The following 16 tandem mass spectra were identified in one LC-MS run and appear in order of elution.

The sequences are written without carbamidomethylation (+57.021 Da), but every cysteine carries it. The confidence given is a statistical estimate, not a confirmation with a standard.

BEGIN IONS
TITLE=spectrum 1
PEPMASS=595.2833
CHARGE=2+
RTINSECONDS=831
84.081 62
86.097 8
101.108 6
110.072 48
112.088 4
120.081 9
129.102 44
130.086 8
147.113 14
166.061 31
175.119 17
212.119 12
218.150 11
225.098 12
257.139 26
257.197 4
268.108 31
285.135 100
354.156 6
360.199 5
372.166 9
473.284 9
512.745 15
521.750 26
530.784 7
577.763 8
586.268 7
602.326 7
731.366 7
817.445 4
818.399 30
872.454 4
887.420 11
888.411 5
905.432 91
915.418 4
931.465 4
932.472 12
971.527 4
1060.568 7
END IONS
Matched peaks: 175.119 (y1), 360.199 (y3), 473.284 (y4), 602.326 (y5), 731.366 (y6), 818.399 (y7), 905.432 (y8), 521.750 (y9++), 285.135 (b2), 372.166 (b3), 887.420 (y8-H2O), 888.411 (y8-NH3), 512.745 (y9-H2O++), 354.156 (b3-H2O), 257.139 (a2), 225.098 (internal-HS), 86.097 (Imm-L/I), 110.072 (Imm-H), 112.088 (Imm-R-NH3), 120.081 (Imm-F)
Putative peptide: FHSSEELANR, 0.99

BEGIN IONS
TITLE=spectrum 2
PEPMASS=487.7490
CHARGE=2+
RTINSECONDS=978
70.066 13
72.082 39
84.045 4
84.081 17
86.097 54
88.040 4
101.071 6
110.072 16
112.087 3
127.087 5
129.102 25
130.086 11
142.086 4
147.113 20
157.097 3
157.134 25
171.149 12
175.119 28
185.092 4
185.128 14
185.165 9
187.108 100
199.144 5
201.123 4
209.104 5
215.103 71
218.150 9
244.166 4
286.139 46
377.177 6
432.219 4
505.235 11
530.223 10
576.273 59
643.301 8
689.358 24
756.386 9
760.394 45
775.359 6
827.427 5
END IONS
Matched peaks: 175.119 (y1), 377.177 (y3), 505.235 (y4), 576.273 (y5), 689.358 (y6), 760.394 (y7), 215.103 (b2), 286.139 (b3), 88.040 (a1), 187.108 (a2), 157.134 (internal-AI-CO), 185.128 (internal-AI), 72.082 (Imm-V), 84.045 (Imm-Q-NH3), 86.097 (Imm-L/I), 101.071 (Imm-Q), 112.087 (Imm-R-NH3)
Putative peptide: DVAIAQSDR, 0.99

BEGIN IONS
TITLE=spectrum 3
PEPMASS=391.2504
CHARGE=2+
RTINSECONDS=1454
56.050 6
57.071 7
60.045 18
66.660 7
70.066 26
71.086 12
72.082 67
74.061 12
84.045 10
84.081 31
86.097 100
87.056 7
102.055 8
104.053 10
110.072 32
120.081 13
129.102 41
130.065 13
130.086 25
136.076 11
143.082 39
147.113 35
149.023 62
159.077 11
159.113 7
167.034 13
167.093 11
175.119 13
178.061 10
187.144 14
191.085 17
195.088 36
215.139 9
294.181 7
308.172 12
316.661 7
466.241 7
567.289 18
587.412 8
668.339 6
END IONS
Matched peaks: 147.113 (y1), 587.412 (y5), 195.088 (b2), 308.172 (b3), 129.102 (y1-H2O), 130.086 (y1-NH3), 167.093 (a2), 74.061 (Imm-T), 84.081 (Imm-K-NH3), 86.097 (Imm-L/I), 110.072 (Imm-H)
Putative peptide: GHLITLK, 0.95

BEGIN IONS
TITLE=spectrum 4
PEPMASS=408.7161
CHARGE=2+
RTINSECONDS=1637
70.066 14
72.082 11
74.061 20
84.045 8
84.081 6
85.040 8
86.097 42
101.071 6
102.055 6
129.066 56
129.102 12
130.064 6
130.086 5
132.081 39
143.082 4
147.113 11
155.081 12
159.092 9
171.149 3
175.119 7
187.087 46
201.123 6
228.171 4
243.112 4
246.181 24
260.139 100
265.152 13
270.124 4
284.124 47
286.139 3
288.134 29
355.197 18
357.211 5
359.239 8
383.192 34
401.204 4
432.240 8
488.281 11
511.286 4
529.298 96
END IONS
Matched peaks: 147.113 (y1), 246.181 (y2), 432.240 (y4), 529.298 (y5), 265.152 (y5++), 288.134 (b2), 129.102 (y1-H2O), 130.086 (y1-NH3), 228.171 (y2-H2O), 357.211 (y3-H2O), 511.286 (y5-H2O), 270.124 (b2-H2O), 74.061 (a1), 260.139 (a2), 155.081 (internal-PG), 284.124 (internal-PGE), 286.139 (internal-GEV), 383.192 (internal-PGEV), 70.066 (Imm-P), 72.082 (Imm-V), 84.045 (Imm-E-H2O), 84.081 (Imm-K-NH3), 102.055 (Imm-E), 159.092 (Imm-W)
Putative peptide: TWPGEVK, 0.99

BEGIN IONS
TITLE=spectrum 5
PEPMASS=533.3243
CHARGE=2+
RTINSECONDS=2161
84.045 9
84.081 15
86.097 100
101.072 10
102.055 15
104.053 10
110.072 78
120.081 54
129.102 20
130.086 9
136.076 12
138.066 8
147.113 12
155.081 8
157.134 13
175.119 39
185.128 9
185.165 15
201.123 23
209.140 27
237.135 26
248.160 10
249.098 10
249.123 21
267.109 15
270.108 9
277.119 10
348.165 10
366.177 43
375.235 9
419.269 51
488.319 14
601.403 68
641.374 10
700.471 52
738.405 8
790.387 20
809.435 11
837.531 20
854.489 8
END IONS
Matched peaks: 175.119 (y1), 375.235 (y3), 488.319 (y4), 601.403 (y5), 700.471 (y6), 837.531 (y7), 419.269 (y7++), 366.177 (b3), 348.165 (b3-H2O), 201.123 (a2), 209.140 (internal-HV-CO), 237.135 (internal-HV), 249.098 (internal-EH-H2O), 267.109 (internal-EH), 84.045 (Imm-E-H2O), 86.097 (Imm-L/I), 102.055 (Imm-E), 110.072 (Imm-H)
Putative peptide: VEHVLLTVR, 0.99

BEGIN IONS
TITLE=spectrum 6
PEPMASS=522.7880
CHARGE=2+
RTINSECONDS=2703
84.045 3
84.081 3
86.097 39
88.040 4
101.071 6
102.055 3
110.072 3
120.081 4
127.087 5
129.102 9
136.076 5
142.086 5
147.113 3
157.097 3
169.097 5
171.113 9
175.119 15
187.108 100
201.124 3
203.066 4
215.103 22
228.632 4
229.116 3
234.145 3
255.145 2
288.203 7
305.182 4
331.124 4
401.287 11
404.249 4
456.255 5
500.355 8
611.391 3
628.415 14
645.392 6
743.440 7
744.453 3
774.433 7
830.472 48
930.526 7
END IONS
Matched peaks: 175.119 (y1), 288.203 (y2), 401.287 (y3), 500.355 (y4), 628.415 (y5), 743.440 (y6), 830.472 (y7), 215.103 (b2), 611.391 (y5-NH3), 88.040 (a1), 187.108 (a2), 203.066 (internal-SD), 331.124 (internal-SDQ), 84.045 (Imm-Q-NH3), 86.097 (Imm-L/I), 101.071 (Imm-Q)
Putative peptide: DVSDQVLLR, 0.99
Probably mixed in: LGVELQVASK/2 at m/z 522.31, with 147.113 (y1), 171.113 (b2), 234.145 (y2), 305.182 (y3), 404.249 (y4), 645.392 (y6), 774.433 (y7), 930.526 (y9)

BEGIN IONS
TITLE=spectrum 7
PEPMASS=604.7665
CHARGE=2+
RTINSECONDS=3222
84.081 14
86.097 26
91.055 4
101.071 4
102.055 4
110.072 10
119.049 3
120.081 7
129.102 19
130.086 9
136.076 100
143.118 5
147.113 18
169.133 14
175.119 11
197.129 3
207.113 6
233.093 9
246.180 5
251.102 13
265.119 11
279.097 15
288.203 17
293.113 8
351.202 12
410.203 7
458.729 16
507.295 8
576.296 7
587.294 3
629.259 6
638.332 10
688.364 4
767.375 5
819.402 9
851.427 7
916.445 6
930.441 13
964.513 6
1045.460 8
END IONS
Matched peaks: 147.113 (y1), 351.202 (y3), 507.295 (y5), 638.332 (y6), 767.375 (y7), 930.441 (y8), 1045.460 (y9), 279.097 (b2), 129.102 (y1-H2O), 130.086 (y1-NH3), 251.102 (a2), 265.119 (internal-YE-CO), 293.113 (internal-YE), 84.081 (Imm-K-NH3), 102.055 (Imm-E), 120.081 (Imm-F), 136.076 (Imm-Y)
Putative peptide: YDYEMGVGFK, 0.99

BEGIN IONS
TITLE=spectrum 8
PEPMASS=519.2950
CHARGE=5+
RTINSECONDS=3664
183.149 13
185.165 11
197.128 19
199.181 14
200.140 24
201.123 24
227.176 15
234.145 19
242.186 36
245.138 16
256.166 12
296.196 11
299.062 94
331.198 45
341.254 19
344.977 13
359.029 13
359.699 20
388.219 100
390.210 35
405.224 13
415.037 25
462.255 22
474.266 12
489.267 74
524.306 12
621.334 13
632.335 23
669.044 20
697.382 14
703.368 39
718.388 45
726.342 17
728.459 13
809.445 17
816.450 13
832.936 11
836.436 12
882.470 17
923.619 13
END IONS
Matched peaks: 234.145 (y2), 331.198 (y3), 388.219 (y4), 489.267 (y5), 245.138 (y5++), 703.368 (y7), 816.450 (y8), 242.186 (b2), 341.254 (b3), 669.044 (b19+++), 296.196 (internal-PVV), 524.306 (internal-PVVLD)
Putative peptide: LKVTGDLTMHGVTKPVVLDVTGPSK, 0.90

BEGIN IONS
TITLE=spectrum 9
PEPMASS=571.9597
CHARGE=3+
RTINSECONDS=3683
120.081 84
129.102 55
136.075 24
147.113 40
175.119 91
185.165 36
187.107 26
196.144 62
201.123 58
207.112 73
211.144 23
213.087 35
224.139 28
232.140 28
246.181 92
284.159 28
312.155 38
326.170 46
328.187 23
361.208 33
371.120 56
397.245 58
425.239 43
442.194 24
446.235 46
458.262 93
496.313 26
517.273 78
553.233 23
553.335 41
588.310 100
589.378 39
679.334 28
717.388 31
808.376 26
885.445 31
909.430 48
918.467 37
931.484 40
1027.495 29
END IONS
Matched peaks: 175.119 (y1), 446.235 (y4), 517.273 (y5), 588.310 (y6), 284.159 (b3), 397.245 (b4), 496.313 (b5), 1027.495 (b10), 328.187 (internal-IVD)
Putative peptide: SPVIVDETADVAAAAER, 0.99

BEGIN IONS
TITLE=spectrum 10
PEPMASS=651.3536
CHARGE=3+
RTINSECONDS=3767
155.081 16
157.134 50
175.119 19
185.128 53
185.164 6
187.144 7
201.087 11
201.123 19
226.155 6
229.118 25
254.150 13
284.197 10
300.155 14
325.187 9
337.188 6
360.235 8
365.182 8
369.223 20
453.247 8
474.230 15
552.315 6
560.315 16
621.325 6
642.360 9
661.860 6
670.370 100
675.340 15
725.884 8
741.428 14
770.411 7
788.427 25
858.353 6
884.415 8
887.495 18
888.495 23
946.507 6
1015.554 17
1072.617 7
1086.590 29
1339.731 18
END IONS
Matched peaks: 175.119 (y1), 360.235 (y3), 560.315 (y5), 675.340 (y6), 788.427 (y7), 887.495 (y8), 1015.554 (y9), 1086.590 (y10), 1339.731 (y13), 670.370 (y13++), 770.411 (y15++), 185.128 (b2), 284.197 (b3), 661.860 (y13-NH3++), 725.884 (y14-H2O++), 157.134 (a2), 155.081 (internal-PG), 201.087 (internal-EA), 201.123 (internal-VE-CO), 229.118 (internal-VE), 254.150 (internal-PGV), 300.155 (internal-VEA), 325.187 (internal-PGVA), 453.247 (internal-PGVAQ), 552.315 (internal-PGVAQV)
Putative peptide: ALVEAEPGVAQVLDAEGKR, 0.99

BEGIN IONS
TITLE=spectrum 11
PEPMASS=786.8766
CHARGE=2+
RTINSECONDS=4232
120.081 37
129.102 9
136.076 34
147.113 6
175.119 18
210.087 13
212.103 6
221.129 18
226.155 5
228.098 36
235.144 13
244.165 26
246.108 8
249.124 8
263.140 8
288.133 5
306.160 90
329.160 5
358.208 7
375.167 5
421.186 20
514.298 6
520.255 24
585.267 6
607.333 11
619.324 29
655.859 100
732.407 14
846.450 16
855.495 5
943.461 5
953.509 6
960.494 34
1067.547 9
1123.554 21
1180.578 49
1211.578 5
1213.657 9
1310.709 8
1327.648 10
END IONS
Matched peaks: 175.119 (y1), 306.160 (y2), 421.186 (y3), 520.255 (y4), 619.324 (y5), 732.407 (y6), 846.450 (y7), 960.494 (y8), 1123.554 (y9), 1180.578 (y10), 1327.648 (y11), 246.108 (b3), 943.461 (y8-NH3), 228.098 (b3-H2O), 375.167 (b4-H2O), 221.129 (internal-TF-CO), 249.124 (internal-TF), 120.081 (Imm-F), 136.076 (Imm-Y)
Putative peptide: GSTFGYNNLVVDMR, 0.99
Probably mixed in: VYPPNFEIVGVNPK/2 at m/z 786.93, with 147.113 (y1), 244.165 (y2), 263.140 (b2), 358.208 (y3), 514.298 (y5), 855.495 (y8), 1213.657 (y11), 1310.709 (y12)

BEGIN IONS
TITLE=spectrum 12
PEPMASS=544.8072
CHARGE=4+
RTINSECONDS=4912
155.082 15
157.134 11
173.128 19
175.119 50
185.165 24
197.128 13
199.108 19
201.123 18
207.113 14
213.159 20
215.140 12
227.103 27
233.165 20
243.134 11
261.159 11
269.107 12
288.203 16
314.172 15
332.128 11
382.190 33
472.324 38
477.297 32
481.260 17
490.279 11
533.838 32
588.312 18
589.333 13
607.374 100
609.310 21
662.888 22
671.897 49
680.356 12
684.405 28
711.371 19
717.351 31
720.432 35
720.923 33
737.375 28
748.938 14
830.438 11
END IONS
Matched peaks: 175.119 (y1), 288.203 (y2), 472.324 (y4), 684.405 (y6), 477.297 (y8++), 533.838 (y9++), 607.374 (y10++), 671.897 (y11++), 748.938 (y13++), 382.190 (b3), 481.260 (b4), 680.356 (b6), 737.375 (b7), 662.888 (y11-H2O++), 155.082 (internal-GP), 199.108 (internal-PE-CO), 227.103 (internal-PE), 233.165 (internal-FL-CO), 261.159 (internal-FL), 269.107 (internal-MH)
Putative peptide: LMHVQAGPEFLLRPDIALR, 0.99

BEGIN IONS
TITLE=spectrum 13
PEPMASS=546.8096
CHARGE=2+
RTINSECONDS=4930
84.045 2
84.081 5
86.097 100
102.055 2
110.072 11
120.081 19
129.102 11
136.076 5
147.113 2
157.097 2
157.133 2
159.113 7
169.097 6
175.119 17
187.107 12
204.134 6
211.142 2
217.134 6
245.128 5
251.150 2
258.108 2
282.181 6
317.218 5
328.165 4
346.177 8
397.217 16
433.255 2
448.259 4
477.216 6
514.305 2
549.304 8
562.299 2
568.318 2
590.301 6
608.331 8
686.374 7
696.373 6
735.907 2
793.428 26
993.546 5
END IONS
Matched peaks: 147.113 (y1), 204.134 (y2), 317.218 (y3), 448.259 (y4), 549.304 (y5), 696.373 (y6), 793.428 (y7), 397.217 (y7++), 993.546 (y9), 187.107 (b2), 129.102 (y1-H2O), 169.097 (b2-H2O), 282.181 (b3-H2O), 159.113 (a2), 211.142 (internal-LP), 217.134 (internal-PF-CO), 245.128 (internal-PF), 328.165 (internal-PFT-H2O), 346.177 (internal-PFT), 477.216 (internal-PFTM), 590.301 (internal-PFTML), 84.081 (Imm-K-NH3), 86.097 (Imm-L/I), 120.081 (Imm-F)
Putative peptide: VSLPFTMLGK, 0.99

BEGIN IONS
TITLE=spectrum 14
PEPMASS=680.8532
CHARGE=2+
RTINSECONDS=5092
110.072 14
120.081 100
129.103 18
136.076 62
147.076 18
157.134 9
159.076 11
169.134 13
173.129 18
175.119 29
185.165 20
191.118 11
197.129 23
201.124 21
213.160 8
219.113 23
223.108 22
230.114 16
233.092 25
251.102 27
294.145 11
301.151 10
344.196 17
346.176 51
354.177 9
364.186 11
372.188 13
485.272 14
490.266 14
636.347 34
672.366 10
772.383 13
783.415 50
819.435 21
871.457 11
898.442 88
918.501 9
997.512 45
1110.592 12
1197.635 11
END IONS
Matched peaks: 175.119 (y1), 636.347 (y6), 783.415 (y7), 898.442 (y8), 997.512 (y9), 1110.592 (y10), 1197.635 (y11), 251.102 (b2), 364.186 (b3), 233.092 (b2-H2O), 346.176 (b3-H2O), 223.108 (a2), 159.076 (internal-GT), 173.129 (internal-SL-CO), 185.165 (internal-LV-CO), 201.124 (internal-SL), 213.160 (internal-LV), 120.081 (Imm-F), 136.076 (Imm-Y)
Putative peptide: YSLVDFGTGFVR, 0.90

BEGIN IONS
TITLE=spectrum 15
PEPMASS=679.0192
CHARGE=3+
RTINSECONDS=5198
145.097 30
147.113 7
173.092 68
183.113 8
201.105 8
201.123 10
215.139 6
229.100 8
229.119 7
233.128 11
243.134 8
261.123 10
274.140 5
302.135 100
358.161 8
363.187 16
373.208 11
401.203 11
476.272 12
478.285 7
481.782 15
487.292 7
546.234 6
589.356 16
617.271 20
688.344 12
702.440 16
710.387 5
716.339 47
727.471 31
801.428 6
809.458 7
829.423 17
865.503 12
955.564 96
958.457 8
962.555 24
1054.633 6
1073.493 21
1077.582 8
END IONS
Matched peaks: 147.113 (y1), 363.187 (y3), 476.272 (y4), 589.356 (y5), 702.440 (y6), 865.503 (y7), 962.555 (y8), 481.782 (y8++), 1077.582 (y9), 546.234 (b4), 617.271 (b5), 716.339 (b6), 829.423 (b7), 958.457 (b8), 1073.493 (b9), 173.092 (y3-H2O++), 688.344 (a6), 801.428 (a7), 183.113 (internal-IS-H2O), 201.123 (internal-IS), 215.139 (internal-LE-CO), 233.128 (internal-PY-CO), 243.134 (internal-LE), 261.123 (internal-PY), 358.161 (internal-LED), 487.292 (internal-PYIL)
Putative peptide: ERMEAVLEDPYILISEK, 0.99

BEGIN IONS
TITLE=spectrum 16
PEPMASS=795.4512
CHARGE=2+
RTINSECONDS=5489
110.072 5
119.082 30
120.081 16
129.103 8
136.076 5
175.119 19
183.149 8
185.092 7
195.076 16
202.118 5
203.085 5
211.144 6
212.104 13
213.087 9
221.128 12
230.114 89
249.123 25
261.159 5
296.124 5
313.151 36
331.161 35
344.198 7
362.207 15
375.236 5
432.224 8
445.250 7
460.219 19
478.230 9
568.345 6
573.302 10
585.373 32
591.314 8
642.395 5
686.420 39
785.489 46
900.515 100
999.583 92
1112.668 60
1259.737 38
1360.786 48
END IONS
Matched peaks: 175.119 (y1), 375.236 (y3), 585.373 (y5), 686.420 (y6), 785.489 (y7), 900.515 (y8), 999.583 (y9), 1112.668 (y10), 1259.737 (y11), 1360.786 (y12), 230.114 (b2), 331.161 (b3), 478.230 (b4), 591.314 (b5), 568.345 (y5-NH3), 212.104 (b2-H2O), 213.087 (b2-NH3), 313.151 (b3-H2O), 460.219 (b4-H2O), 573.302 (b5-H2O), 202.118 (a2), 183.149 (internal-PL-CO), 211.144 (internal-PL), 221.128 (internal-TF-CO), 249.123 (internal-TF), 261.159 (internal-FL), 344.198 (internal-TFL-H2O), 362.207 (internal-TFL), 120.081 (Imm-F)
Putative peptide: TQTFLVDVTPLSLR, 0.99

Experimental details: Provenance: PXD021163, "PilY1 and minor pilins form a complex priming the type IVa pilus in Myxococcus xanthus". In terms of species, the sample is from Myxococcus xanthus DK 1622. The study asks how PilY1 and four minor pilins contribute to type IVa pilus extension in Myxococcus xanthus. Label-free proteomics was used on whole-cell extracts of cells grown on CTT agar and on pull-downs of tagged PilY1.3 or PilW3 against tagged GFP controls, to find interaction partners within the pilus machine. Sample details: strain: DK1622 derivative. Proteins were subjected to digestion with trypsin. Spectra from Q Exactive.